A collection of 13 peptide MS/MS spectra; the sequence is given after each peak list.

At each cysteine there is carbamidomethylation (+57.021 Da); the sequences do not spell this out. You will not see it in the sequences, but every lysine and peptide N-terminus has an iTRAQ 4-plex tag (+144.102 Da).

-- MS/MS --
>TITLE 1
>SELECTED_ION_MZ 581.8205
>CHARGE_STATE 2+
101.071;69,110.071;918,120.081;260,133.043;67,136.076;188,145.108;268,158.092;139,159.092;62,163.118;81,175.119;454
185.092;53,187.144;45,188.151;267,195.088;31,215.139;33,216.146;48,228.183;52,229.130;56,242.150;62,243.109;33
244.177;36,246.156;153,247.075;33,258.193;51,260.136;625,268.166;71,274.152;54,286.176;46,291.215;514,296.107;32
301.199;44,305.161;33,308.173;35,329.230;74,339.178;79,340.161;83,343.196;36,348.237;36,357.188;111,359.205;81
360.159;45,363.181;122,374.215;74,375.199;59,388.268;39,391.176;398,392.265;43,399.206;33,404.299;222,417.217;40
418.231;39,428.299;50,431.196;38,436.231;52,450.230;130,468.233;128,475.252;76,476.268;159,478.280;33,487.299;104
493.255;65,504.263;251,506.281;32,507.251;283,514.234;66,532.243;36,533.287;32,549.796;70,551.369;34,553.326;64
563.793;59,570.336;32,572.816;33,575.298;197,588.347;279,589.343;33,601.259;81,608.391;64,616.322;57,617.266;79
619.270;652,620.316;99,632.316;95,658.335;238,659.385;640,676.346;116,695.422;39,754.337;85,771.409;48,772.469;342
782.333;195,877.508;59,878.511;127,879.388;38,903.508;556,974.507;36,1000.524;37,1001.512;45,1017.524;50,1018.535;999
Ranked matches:
- DMLATIQAR (confidence 99%)
Calculated mass: 1161.6298 Da; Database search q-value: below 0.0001; Protein: E3 ubiquitin-protein ligase TRIM69 (Trim69, Q80X56); Location: 253-261
Matched peaks: 175.119 y1 | 246.156 y2 | 374.215 y3 | 487.299 y4 | 588.347 y5 | 659.385 y6 | 772.469 y7 | 903.508 y8 | 260.136 b1 | 391.176 b2 | 504.263 b3 | 575.298 b4 | 676.346 b5 | 158.092 y1-NH3 | 229.130 y2-NH3 | 357.188 y3-NH3 | 570.336 y5-H2O | 658.335 b5-H2O | 363.181 a2 | 476.268 a3 | 572.816 precursor-H2O²⁺ | 268.166 int LAT-H2O | 286.176 int LAT | 343.196 int TIQ | 417.217 int MLAT | 101.071 imm(Q) | 145.108 whole tag

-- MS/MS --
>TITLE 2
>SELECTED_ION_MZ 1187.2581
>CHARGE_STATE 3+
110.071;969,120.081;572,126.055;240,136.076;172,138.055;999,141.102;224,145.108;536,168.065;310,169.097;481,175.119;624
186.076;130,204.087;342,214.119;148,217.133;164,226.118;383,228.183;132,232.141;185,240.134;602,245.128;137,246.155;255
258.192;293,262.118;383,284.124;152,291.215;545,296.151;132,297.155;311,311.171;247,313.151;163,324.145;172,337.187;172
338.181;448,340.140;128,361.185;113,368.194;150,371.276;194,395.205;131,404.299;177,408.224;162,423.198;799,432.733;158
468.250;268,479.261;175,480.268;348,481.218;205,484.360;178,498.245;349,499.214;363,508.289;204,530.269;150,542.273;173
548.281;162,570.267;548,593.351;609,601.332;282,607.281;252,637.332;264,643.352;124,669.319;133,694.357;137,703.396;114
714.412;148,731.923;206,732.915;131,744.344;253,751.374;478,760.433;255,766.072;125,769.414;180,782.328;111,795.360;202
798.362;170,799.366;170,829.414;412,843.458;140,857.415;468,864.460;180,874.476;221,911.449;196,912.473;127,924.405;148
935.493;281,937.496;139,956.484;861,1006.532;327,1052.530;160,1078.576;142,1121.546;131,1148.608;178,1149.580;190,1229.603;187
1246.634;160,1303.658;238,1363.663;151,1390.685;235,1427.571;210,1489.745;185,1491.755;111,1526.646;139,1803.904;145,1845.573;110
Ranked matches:
- SYIEGYVPSQADVAVFEAVSGPPPADLCHALR (confidence 90%)
Calculated mass: 3558.7575 Da; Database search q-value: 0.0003; Protein: Elongation factor 1-beta (Eef1b, O70251); Location: 23-54
Matched peaks: 175.119 y1 | 769.414 y6 | 1052.530 y9 | 1149.580 y10 | 1246.634 y11 | 1303.658 y12 | 1390.685 y13 | 1489.745 y14 | 232.141 b1 | 395.205 b2 | 508.289 b3 | 637.332 b4 | 694.357 b5 | 857.415 b6 | 956.484 b7 | 1229.603 y11-NH3 | 284.124 int PAD | 313.151 int PSQ | 499.214 int PSQAD | 110.071 imm(H) | 120.081 imm(F) | 136.076 imm(Y) | 145.108 whole tag

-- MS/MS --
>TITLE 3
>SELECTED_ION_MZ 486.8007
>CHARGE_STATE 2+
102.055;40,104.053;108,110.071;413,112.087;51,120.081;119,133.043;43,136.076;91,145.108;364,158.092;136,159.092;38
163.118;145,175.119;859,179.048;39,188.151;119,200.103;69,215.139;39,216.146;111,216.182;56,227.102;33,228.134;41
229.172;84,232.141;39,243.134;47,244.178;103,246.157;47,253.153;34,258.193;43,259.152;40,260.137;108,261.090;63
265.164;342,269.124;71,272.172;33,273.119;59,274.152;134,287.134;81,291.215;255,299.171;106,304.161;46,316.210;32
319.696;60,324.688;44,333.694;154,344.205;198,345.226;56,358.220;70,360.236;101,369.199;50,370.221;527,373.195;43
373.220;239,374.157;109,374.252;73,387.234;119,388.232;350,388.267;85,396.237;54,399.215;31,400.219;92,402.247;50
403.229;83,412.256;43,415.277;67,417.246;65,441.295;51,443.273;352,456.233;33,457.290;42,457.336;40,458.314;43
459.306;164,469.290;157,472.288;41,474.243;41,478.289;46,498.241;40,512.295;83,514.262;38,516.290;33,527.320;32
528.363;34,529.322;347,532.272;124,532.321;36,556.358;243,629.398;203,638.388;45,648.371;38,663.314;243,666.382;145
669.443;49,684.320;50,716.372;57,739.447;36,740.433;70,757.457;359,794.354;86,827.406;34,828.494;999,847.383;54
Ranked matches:
- AQVLLER (confidence 98%)
Calculated mass: 971.5886 Da; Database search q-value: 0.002; Protein: Threonine synthase-like 1 (Thnsl1, Q8BH55); Location: 292-298
Matched peaks: 175.119 y1 | 304.161 y2 | 417.246 y3 | 629.398 y5 | 757.457 y6 | 216.146 b1 | 344.205 b2 | 443.273 b3 | 556.358 b4 | 669.443 b5 | 158.092 y1-NH3 | 287.134 y2-NH3 | 400.219 y3-NH3 | 739.447 y6-H2O | 740.433 y6-NH3 | 188.151 a1 | 316.210 a2 | 415.277 a3 | 528.363 a4 | 478.289 precursor-NH3²⁺ | 102.055 imm(E) | 112.087 imm(R-NH3) | 145.108 whole tag

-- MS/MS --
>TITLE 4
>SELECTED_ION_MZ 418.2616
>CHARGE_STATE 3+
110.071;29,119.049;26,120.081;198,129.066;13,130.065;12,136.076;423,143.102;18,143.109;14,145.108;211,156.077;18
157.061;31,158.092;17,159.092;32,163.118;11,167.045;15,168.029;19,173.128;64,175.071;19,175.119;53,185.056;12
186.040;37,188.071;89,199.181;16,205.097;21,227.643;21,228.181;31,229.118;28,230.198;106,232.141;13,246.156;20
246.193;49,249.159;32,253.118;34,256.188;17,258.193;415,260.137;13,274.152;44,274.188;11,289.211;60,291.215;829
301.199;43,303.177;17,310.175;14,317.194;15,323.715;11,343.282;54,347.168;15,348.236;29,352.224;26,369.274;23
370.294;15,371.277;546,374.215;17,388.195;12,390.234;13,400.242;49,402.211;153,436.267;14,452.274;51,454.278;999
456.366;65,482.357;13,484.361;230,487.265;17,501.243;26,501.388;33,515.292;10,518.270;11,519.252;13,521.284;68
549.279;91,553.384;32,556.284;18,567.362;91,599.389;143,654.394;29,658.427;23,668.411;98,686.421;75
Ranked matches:
- ILIDSIYK (confidence 99%)
Calculated mass: 1251.7682 Da; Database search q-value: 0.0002; Protein: 1-phosphatidylinositol 4,5-bisphosphate phosphodiesterase eta-1 (Plch1, Q4KWH5); Location: 64-71
Matched peaks: 291.215 y1 | 454.278 y2 | 227.643 y2²⁺ | 567.362 y3 | 654.394 y4 | 258.193 b1 | 371.277 b2 | 484.361 b3 | 599.389 b4 | 686.421 b5 | 274.188 y1-NH3 | 436.267 y2-H2O | 668.411 b5-H2O | 230.198 a1 | 343.282 a2 | 456.366 a3 | 658.427 a5 | 229.118 int ID | 136.076 imm(Y) | 145.108 whole tag

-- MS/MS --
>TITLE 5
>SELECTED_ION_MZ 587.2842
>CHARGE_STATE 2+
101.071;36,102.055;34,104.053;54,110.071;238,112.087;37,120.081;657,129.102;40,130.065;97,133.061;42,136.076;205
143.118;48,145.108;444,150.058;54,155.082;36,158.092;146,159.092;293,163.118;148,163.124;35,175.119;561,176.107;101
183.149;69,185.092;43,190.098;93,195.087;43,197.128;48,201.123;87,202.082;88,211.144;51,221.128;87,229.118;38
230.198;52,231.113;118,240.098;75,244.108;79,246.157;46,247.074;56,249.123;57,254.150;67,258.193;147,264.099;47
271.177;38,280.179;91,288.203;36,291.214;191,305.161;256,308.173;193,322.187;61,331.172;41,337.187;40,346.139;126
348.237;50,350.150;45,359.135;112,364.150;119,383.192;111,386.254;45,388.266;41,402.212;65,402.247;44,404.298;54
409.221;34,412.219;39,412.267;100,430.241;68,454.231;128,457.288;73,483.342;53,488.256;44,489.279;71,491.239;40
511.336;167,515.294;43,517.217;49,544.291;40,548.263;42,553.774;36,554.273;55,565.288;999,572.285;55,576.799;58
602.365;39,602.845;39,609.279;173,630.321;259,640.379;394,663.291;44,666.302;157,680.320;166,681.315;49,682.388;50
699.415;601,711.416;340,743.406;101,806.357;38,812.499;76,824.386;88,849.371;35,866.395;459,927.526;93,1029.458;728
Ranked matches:
- YWDGWFR (confidence 99%)
Calculated mass: 1172.5525 Da; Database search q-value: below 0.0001; Protein: Protein phosphatase methylesterase 1 (Ppme1, Q8BVQ5); Location: 297-303
Matched peaks: 175.119 y1 | 322.187 y2 | 565.288 y4 | 680.320 y5 | 866.395 y6 | 308.173 b1 | 609.279 b3 | 666.302 b4 | 158.092 y1-NH3 | 305.161 y2-NH3 | 491.239 y3-NH3 | 548.263 y4-NH3 | 663.291 y5-NH3 | 849.371 y6-NH3 | 280.179 a1 | 359.135 int WDG | 112.087 imm(R-NH3) | 120.081 imm(F) | 136.076 imm(Y) | 159.092 imm(W) | 145.108 whole tag

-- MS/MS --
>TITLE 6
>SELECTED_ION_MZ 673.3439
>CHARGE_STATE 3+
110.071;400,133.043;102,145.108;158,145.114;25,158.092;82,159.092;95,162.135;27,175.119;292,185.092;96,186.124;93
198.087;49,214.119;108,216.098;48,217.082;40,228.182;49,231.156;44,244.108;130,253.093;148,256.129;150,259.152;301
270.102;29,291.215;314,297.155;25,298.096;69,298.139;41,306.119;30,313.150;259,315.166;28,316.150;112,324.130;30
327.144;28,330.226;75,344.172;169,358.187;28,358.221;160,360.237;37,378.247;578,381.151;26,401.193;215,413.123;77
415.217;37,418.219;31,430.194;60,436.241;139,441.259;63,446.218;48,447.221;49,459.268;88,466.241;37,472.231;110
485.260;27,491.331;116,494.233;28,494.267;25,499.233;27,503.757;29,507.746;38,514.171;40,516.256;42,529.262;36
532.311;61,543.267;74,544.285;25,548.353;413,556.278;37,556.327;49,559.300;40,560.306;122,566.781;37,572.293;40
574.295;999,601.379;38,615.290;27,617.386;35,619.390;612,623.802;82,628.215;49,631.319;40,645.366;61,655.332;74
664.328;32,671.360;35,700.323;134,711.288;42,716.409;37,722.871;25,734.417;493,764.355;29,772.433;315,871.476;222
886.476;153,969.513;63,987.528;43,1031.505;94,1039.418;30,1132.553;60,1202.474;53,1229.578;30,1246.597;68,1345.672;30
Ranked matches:
- NVTDVVNTCHDAGISK (confidence 99%)
Calculated mass: 2017.0142 Da; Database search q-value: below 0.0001; Protein: RNA-splicing ligase RtcB homolog (Rtcb, Q99LF4); Location: 477-492
Matched peaks: 291.215 y1 | 378.247 y2 | 491.331 y3 | 548.353 y4 | 619.390 y5 | 734.417 y6 | 871.476 y7 | 436.241 y7²⁺ | 1031.505 y8 | 516.256 y8²⁺ | 1132.553 y9 | 566.781 y9²⁺ | 1246.597 y10 | 623.802 y10²⁺ | 1345.672 y11 | 722.871 y12²⁺ | 259.152 b1 | 358.221 b2 | 459.268 b3 | 574.295 b4 | 772.433 b6 | 886.476 b7 | 987.528 b8 | 700.323 b11²⁺ | 764.355 b13²⁺ | 360.237 y2-H2O | 601.379 y5-H2O | 716.409 y6-H2O | 507.746 y8-NH3²⁺ | 1229.578 y10-NH3 | 615.290 y10-NH3²⁺ | 664.328 y11-H2O²⁺ | 441.259 b3-H2O | 969.513 b8-H2O | 231.156 a1 | 330.226 a2 | 186.124 int VN-CO | 198.087 int NT-H2O | 214.119 int VN | 216.098 int NT | 217.082 int TD | 253.093 int HD | 270.102 int CH-CO | 297.155 int VNT-H2O | 298.096 int CH | 298.139 int VTD-H2O | 315.166 int VNT | 316.150 int VTD | 324.130 int HDA | 381.151 int HDAG | 413.123 int CHD | 415.217 int VTDV | 514.171 int TCHD | 110.071 imm(H) | 133.043 imm(C(cam)) | 145.108 whole tag

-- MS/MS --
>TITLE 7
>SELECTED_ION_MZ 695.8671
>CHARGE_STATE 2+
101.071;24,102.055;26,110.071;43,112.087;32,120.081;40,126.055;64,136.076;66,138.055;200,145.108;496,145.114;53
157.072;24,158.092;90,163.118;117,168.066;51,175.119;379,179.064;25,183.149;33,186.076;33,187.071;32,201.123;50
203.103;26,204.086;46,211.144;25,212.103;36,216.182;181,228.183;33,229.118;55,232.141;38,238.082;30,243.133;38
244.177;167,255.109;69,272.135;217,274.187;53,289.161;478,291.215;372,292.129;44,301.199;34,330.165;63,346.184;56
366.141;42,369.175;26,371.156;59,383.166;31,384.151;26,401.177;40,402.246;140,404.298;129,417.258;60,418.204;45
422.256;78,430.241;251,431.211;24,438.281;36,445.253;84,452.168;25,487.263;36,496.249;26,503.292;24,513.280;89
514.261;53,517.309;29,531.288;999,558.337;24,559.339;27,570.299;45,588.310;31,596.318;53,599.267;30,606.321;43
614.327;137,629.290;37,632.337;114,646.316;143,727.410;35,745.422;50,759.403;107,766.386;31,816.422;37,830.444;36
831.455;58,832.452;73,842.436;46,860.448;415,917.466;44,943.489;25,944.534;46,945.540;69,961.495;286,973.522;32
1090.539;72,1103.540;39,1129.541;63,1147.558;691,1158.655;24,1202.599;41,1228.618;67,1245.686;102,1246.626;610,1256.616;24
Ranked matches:
- VGETTIDLENR (confidence 99%)
Calculated mass: 1389.7222 Da; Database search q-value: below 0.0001; Protein: Myoferlin (Myof, Q69ZN7); Location: 1621-1631
Matched peaks: 175.119 y1 | 289.161 y2 | 418.204 y3 | 646.316 y5 | 759.403 y6 | 961.495 y8 | 1090.539 y9 | 1147.558 y10 | 244.177 b1 | 301.199 b2 | 430.241 b3 | 531.288 b4 | 632.337 b5 | 745.422 b6 | 860.448 b7 | 158.092 y1-NH3 | 272.135 y2-NH3 | 401.177 y3-NH3 | 514.261 y4-NH3 | 629.290 y5-NH3 | 943.489 y8-H2O | 1129.541 y10-H2O | 513.280 b4-H2O | 614.327 b5-H2O | 727.410 b6-H2O | 842.436 b7-H2O | 216.182 a1 | 402.246 a3 | 503.292 a4 | 832.452 a7 | 187.071 int GE | 201.123 int ID-CO | 203.103 int TT | 229.118 int ID | 243.133 int LE | 330.165 int TID | 431.211 int TTID | 102.055 imm(E) | 112.087 imm(R-NH3) | 145.108 whole tag

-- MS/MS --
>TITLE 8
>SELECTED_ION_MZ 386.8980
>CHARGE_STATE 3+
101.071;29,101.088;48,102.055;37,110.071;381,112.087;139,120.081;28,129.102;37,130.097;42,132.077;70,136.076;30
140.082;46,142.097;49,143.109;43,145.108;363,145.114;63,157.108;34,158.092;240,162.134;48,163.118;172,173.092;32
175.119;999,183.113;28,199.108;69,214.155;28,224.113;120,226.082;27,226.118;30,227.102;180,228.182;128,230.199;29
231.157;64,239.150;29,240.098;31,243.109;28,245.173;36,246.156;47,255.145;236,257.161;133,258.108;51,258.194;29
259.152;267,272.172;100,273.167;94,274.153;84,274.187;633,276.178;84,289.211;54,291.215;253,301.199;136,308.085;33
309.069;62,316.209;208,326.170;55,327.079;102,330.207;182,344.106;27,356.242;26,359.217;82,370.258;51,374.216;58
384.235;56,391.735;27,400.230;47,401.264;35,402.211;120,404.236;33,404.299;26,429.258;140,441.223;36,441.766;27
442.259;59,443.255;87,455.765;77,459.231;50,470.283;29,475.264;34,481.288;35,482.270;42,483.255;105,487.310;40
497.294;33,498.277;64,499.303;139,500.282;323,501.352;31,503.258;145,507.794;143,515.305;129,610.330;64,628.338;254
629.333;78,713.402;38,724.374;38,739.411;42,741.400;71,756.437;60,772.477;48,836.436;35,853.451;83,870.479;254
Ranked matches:
- NQKPEVR (confidence 98%)
Calculated mass: 1157.6760 Da; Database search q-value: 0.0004; Protein: Large ribosomal subunit protein eL24 (Rpl24, Q8BP67); Location: 95-101
Matched peaks: 175.119 y1 | 274.187 y2 | 500.282 y4 | 772.477 y5 | 259.152 b1 | 330.207 b3²⁺ | 443.255 b5²⁺ | 157.108 y1-H2O | 158.092 y1-NH3 | 257.161 y2-NH3 | 482.270 y4-H2O | 483.255 y4-NH3 | 441.766 y6-H2O²⁺ | 442.259 y6-NH3²⁺ | 231.157 a1 | 359.217 a2 | 326.170 int PEV | 481.288 int KPE-H2O | 499.303 int KPE | 101.071 imm(Q) | 102.055 imm(E) | 112.087 imm(R-NH3) | 145.108 whole tag

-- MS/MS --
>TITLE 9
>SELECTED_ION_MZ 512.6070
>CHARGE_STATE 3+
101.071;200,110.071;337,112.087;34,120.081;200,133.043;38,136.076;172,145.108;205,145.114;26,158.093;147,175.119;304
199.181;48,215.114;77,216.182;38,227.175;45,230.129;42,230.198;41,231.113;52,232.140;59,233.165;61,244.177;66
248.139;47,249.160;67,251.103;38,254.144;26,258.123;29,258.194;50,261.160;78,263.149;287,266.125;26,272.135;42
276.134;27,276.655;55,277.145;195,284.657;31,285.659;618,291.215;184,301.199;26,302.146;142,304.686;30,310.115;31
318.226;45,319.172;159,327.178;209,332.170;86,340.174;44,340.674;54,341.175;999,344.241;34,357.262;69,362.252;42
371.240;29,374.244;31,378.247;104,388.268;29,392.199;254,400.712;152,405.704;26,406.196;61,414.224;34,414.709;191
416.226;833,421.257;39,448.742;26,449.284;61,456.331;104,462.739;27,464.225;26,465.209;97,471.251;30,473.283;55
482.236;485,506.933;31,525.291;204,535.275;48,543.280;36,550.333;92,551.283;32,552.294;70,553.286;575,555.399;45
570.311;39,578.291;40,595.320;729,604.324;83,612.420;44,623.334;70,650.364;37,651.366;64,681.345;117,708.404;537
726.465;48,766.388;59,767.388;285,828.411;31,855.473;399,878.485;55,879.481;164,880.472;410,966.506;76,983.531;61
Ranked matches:
- VGDHQFLLYSGR (confidence 99%)
Calculated mass: 1534.8014 Da; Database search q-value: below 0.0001; Protein: Uncharacterized protein KIAA2013 (Kiaa2013, Q91X21); Location: 239-250
Matched peaks: 175.119 y1 | 232.140 y2 | 319.172 y3 | 482.236 y4 | 595.320 y5 | 708.404 y6 | 855.473 y7 | 983.531 y8 | 244.177 b1 | 301.199 b2 | 416.226 b3 | 553.286 b4 | 277.145 b4²⁺ | 681.345 b5 | 341.175 b5²⁺ | 828.411 b6 | 414.709 b6²⁺ | 471.251 b7²⁺ | 158.093 y1-NH3 | 215.114 y2-NH3 | 302.146 y3-NH3 | 464.225 y4-H2O | 465.209 y4-NH3 | 578.291 y5-NH3 | 966.506 y8-NH3 | 535.275 b4-H2O | 332.170 b5-H2O²⁺ | 405.704 b6-H2O²⁺ | 406.196 b6-NH3²⁺ | 462.739 b7-NH3²⁺ | 216.182 a1 | 525.291 a4 | 506.933 precursor-NH3³⁺ | 199.181 int LL-CO | 227.175 int LL | 233.165 int FL-CO | 248.139 int QF-CO | 251.103 int YS | 261.160 int FL | 266.125 int HQ | 276.134 int QF | 310.115 int GDH | 374.244 int FLL | 101.071 imm(Q) | 110.071 imm(H) | 112.087 imm(R-NH3) | 120.081 imm(F) | 136.076 imm(Y) | 145.108 whole tag

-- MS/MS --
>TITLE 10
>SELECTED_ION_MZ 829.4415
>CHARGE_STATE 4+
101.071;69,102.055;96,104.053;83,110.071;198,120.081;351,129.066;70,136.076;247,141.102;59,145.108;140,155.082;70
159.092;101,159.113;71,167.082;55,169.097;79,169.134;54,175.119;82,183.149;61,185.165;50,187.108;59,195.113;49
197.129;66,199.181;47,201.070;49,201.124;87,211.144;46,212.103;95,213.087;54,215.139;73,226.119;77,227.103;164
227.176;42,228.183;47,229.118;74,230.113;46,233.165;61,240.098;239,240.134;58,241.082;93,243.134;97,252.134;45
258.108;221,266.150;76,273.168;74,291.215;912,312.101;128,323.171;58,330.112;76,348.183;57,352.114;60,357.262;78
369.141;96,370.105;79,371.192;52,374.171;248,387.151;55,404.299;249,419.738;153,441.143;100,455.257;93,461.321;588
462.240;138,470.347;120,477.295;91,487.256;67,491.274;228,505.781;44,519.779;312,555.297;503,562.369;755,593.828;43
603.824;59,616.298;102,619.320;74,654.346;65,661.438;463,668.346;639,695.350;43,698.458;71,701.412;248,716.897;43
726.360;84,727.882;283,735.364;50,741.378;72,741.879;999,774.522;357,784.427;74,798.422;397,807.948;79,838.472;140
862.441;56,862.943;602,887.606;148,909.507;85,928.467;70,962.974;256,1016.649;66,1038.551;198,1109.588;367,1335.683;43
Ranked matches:
- QFAPIHAEAPEFIEMSVEQEILVTGIK (confidence 99%)
Calculated mass: 3313.7512 Da; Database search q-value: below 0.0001; Protein: ATP synthase F(1) complex catalytic subunit beta, mitochondrial (Atp5f1b, P56480); Location: 162-188
Matched peaks: 291.215 y1 | 404.299 y2 | 461.321 y3 | 562.369 y4 | 661.438 y5 | 774.522 y6 | 887.606 y7 | 1016.649 y8 | 273.168 b1 | 491.274 b3 | 701.412 b5 | 838.472 b6 | 419.738 b6²⁺ | 909.507 b7 | 455.257 b7²⁺ | 1038.551 b8 | 519.779 b8²⁺ | 1109.588 b9 | 555.297 b9²⁺ | 603.824 b10²⁺ | 1335.683 b11 | 668.346 b11²⁺ | 741.879 b12²⁺ | 798.422 b13²⁺ | 862.943 b14²⁺ | 928.467 b15²⁺ | 962.974 b16-H2O²⁺ | 141.102 int AP-CO | 159.113 int SV-CO | 169.097 int AP | 183.149 int PI-CO | 187.108 int SV | 199.181 int IL-CO | 201.124 int VT | 211.144 int PI | 215.139 int IE-CO | 227.103 int PE | 227.176 int IL | 229.118 int VE | 230.113 int EQ-CO | 240.098 int EQ-H2O | 243.134 int IE | 258.108 int EQ | 369.141 int EQE-H2O | 371.192 int QEI | 374.171 int PEF | 387.151 int EQE | 487.256 int PEFI | 616.298 int PEFIE | 619.320 int PIHAEA | 101.071 imm(Q) | 102.055 imm(E) | 104.053 imm(M) | 110.071 imm(H) | 120.081 imm(F) | 145.108 whole tag

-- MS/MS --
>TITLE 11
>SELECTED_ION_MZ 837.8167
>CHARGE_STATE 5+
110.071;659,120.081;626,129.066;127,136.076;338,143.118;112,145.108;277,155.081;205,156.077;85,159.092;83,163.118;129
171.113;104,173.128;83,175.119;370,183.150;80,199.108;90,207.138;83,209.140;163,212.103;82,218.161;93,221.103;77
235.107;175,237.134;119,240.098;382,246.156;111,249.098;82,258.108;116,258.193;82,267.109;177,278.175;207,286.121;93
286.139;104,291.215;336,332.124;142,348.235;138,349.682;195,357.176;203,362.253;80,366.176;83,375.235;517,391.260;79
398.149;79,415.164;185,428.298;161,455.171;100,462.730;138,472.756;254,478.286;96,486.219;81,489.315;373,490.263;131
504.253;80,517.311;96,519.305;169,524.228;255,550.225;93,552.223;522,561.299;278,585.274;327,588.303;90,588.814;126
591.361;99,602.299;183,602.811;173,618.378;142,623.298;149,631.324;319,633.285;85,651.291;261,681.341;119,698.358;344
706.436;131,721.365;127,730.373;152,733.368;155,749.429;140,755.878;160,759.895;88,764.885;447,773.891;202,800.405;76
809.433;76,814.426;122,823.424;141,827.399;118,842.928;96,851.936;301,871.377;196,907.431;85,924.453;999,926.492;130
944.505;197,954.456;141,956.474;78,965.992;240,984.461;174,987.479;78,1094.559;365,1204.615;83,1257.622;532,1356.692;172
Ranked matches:
- THSDSKPYGPTSVGLDFSLPGMEHVYGIPEHADSLR (confidence 99%)
Calculated mass: 4184.0517 Da; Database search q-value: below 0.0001; Protein: Neutral alpha-glucosidase AB (Ganab, Q8BHN3); Location: 232-267
Matched peaks: 175.119 y1 | 375.235 y3 | 490.263 y4 | 561.299 y5 | 698.358 y6 | 349.682 y6²⁺ | 827.399 y7 | 924.453 y8 | 462.730 y8²⁺ | 1094.559 y10 | 1257.622 y11 | 1356.692 y12 | 954.456 y17²⁺ | 246.156 b1 | 585.274 b4 | 944.505 b6 | 472.756 b6²⁺ | 1204.615 b8 | 602.811 b8²⁺ | 631.324 b9²⁺ | 730.373 b11²⁺ | 773.891 b12²⁺ | 823.424 b13²⁺ | 851.936 b14²⁺ | 965.992 b16²⁺ | 907.431 y8-NH3 | 926.492 b6-H2O | 721.365 b11-H2O²⁺ | 764.885 b12-H2O²⁺ | 814.426 b13-H2O²⁺ | 842.928 b14-H2O²⁺ | 218.161 a1 | 143.118 int GL-CO | 155.081 int GP | 171.113 int GL | 199.108 int PT | 209.140 int HV-CO | 235.107 int FS | 237.134 int HV | 249.098 int EH-H2O | 267.109 int EH | 286.121 int PGM | 286.139 int PTS | 366.176 int EHV | 398.149 int MEH | 415.164 int PGME | 455.171 int GMEH | 550.225 int PEHAD | 552.223 int PGMEH | 651.291 int PGMEHV | 110.071 imm(H) | 120.081 imm(F) | 136.076 imm(Y) | 145.108 whole tag

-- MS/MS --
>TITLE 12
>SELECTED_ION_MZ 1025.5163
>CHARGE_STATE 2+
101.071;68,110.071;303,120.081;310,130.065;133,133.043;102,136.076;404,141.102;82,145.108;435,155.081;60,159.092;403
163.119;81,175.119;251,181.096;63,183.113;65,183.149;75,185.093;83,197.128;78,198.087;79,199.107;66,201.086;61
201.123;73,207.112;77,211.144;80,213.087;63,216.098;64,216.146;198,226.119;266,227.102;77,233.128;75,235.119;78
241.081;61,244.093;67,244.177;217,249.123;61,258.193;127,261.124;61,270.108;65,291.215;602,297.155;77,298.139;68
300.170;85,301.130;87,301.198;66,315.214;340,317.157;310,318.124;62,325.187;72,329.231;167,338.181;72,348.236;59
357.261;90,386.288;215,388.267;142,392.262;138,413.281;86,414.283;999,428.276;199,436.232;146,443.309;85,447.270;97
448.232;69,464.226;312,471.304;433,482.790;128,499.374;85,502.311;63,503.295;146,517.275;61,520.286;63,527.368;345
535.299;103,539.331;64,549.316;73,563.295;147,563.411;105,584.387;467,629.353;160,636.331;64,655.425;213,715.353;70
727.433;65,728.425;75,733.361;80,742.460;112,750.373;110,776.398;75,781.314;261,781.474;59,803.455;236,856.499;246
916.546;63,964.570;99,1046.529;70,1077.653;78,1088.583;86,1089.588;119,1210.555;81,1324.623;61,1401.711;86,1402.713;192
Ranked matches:
- GDFVTSFYWPWQTK (confidence 90%)
Calculated mass: 2049.0240 Da; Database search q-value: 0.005; Protein: Prostaglandin reductase 2 (Ptgr2, Q8VDQ1); Location: 93-106
Matched peaks: 291.215 y1 | 392.262 y2 | 803.455 y5 | 317.157 b2 | 464.226 b3 | 563.295 b4 | 502.311 y3-H2O | 503.295 y3-NH3 | 733.361 b6-H2O | 436.232 a3 | 535.299 a4 | 101.071 imm(Q) | 120.081 imm(F) | 136.076 imm(Y) | 159.092 imm(W) | 145.108 whole tag

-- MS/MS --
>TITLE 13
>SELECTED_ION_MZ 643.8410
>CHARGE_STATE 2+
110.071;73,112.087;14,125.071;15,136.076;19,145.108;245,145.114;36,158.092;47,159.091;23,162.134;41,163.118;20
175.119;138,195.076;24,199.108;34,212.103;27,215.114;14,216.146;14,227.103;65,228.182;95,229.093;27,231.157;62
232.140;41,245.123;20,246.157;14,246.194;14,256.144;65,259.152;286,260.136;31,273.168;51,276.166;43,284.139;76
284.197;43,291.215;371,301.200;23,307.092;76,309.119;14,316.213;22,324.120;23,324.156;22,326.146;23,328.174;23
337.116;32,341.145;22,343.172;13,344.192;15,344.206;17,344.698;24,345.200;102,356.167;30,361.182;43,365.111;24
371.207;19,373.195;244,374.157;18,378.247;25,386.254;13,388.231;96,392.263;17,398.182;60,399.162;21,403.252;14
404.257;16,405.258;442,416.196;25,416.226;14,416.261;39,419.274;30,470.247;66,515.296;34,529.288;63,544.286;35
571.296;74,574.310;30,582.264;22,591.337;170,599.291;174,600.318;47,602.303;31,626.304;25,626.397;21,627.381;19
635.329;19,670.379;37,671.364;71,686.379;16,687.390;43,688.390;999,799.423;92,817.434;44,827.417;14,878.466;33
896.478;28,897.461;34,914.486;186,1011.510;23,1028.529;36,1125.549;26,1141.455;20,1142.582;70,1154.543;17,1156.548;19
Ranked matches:
- NNPEPWNK (confidence 99%)
Calculated mass: 1285.6659 Da; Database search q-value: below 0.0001; Protein: Cytochrome c oxidase subunit NDUFA4 (Ndufa4, Q62425); Location: 49-56
Matched peaks: 291.215 y1 | 405.258 y2 | 591.337 y3 | 688.390 y4 | 344.698 y4²⁺ | 817.434 y5 | 914.486 y6 | 1028.529 y7 | 259.152 b1 | 373.195 b2 | 470.247 b3 | 599.291 b4 | 388.231 y2-NH3 | 574.310 y3-NH3 | 670.379 y4-H2O | 671.364 y4-NH3 | 799.423 y5-H2O | 896.478 y6-H2O | 897.461 y6-NH3 | 1011.510 y7-NH3 | 356.167 b2-NH3 | 582.264 b4-NH3 | 231.157 a1 | 345.200 a2 | 571.296 a4 | 635.329 precursor-NH3²⁺ | 199.108 int PE-CO | 212.103 int NP | 227.103 int PE | 256.144 int PW-CO | 284.139 int PW | 324.156 int PEP | 341.145 int NPE | 398.182 int PWN | 159.091 imm(W) | 145.108 whole tag

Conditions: Sample: Mus musculus. Sample conditions: material: sperm; itraq mix: Cmtm4 knockout and wild type. Proteolytic enzyme: trypsin. The peptides were measured on Q Exactive.